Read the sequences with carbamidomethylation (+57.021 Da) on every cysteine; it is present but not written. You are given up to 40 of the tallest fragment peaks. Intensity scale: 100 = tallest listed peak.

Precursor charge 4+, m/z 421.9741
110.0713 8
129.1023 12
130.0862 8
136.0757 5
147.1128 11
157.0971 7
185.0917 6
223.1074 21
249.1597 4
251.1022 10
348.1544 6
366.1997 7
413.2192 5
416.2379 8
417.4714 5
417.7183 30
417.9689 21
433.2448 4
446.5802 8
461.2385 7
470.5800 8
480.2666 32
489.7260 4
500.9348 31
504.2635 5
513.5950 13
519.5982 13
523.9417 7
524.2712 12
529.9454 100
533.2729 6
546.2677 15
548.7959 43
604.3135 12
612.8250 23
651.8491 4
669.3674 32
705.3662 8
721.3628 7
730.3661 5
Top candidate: PSYIQHQRIQTGEK, high
Modifications: none; Molecular formula: C73H117N23O23; Mass error: -1.2 ppm; Intensity explained: 85%; Bonds covered: 9 of 13; Measured neutral mass: 1683.867 Da
Fragment annotation:
ion	m/z
y13+++	529.95
y9++	548.80
y11++	669.37
y8++	480.27
y12+++	500.93
precursor-NH3++++	417.72
y10++	612.83
int. SY-CO	223.11
precursor-NH3++++ iso1	417.97
b13+++	513.60
y10-NH3++	604.31
y1-H2O	129.10
y1	147.11
int. SY	251.10
y1-NH3	130.09
H immonium	110.07
y7++	416.24
y11+++	446.58
b12+++	470.58
b12++	705.37
y9+++	366.20
a2	157.10
b4	461.24
b3	348.15
b2	185.09
precursor-H2O++++	417.47
Y immonium	136.08
a4	433.24

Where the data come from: Recorded for this sample: run type: standard. Fragmentation = HCD. Origin: chemical peptide synthesis.